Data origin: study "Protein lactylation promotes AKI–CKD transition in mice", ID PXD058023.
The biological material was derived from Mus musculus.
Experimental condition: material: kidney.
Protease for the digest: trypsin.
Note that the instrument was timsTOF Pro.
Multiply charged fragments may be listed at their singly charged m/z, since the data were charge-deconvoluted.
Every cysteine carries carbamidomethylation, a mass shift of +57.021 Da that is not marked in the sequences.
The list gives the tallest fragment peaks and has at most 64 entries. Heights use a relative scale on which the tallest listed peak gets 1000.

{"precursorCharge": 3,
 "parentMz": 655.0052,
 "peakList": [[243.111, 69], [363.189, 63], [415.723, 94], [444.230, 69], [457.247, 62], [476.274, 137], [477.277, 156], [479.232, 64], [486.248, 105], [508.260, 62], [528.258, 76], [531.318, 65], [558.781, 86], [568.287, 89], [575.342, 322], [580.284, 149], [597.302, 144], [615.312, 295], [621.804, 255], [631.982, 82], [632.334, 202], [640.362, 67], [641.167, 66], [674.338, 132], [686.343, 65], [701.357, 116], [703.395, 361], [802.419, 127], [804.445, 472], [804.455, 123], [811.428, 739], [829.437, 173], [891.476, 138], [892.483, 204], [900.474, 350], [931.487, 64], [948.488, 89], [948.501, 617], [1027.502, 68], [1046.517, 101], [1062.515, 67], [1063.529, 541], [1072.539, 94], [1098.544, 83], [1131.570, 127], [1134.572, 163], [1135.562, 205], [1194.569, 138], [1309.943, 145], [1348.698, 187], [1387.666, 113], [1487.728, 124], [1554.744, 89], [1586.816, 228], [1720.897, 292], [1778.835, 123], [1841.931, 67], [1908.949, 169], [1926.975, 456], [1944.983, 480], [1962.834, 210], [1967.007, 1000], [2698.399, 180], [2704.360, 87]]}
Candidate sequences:
- NQVTATK(hib)ADGSTQVIDTK | good
Elemental formula: C81H139N23O33; Theoretical neutral mass: 1961.9906 Da; Matched intensity: 51%; Bonds covered: 12 of 17; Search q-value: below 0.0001; Measured neutral mass: 1961.994 Da; Residues the ladder does not order: N1-Q2, T4-T6, D16-K18
Labelled peaks: 811.428 y15^2, 948.501 y9, 1063.529 y10, 804.445 y7, 703.395 y6, 900.474 b8, 575.342 y5, 615.312 b6, 1720.897 y16, 621.804 b12-H2O^2, 1348.698 y12, 829.437 b7, 1134.572 y11, 580.284 b11^2, 597.302 b6-H2O, 891.476 y8, 476.274 y4, 802.419 y15-H2O^2, 1487.728 b14, 1046.517 y10-NH3, 1072.539 b10, 558.781 y11-H2O^2, 528.258 b10-NH3^2, 243.111 b2, 931.487 y9-NH3, 363.189 y3, 508.260 b9^2